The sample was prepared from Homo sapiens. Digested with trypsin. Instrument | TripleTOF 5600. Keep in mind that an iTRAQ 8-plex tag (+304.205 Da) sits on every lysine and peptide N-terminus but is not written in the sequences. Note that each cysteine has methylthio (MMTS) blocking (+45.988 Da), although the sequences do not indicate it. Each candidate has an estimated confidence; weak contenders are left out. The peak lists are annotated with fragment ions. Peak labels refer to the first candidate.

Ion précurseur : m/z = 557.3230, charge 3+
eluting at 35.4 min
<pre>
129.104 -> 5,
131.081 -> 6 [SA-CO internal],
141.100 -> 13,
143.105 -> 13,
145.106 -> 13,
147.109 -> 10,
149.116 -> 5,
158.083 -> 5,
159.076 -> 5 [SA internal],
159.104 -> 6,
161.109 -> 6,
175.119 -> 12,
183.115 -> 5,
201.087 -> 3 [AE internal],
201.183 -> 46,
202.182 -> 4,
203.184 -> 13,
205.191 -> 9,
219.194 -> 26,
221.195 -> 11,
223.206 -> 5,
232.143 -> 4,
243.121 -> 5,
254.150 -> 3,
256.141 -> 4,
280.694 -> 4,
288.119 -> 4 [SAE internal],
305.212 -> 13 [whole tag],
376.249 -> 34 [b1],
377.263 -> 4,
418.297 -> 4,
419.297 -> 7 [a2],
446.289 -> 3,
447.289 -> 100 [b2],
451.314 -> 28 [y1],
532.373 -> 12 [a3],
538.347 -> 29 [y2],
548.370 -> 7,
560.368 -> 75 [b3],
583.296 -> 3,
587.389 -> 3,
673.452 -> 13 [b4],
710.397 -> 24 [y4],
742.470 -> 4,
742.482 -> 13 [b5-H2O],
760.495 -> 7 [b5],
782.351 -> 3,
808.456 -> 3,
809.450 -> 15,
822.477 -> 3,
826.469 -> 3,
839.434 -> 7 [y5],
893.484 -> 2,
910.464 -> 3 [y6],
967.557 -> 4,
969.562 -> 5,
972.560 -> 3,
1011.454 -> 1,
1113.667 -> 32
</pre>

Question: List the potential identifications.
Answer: AAIISAEGDSK
P(correct): 99%

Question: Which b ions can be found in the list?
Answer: b1, b2, b3, b4 and b5.

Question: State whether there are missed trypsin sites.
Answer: No.

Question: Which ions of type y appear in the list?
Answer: y1, y2, y4, y5 and y6.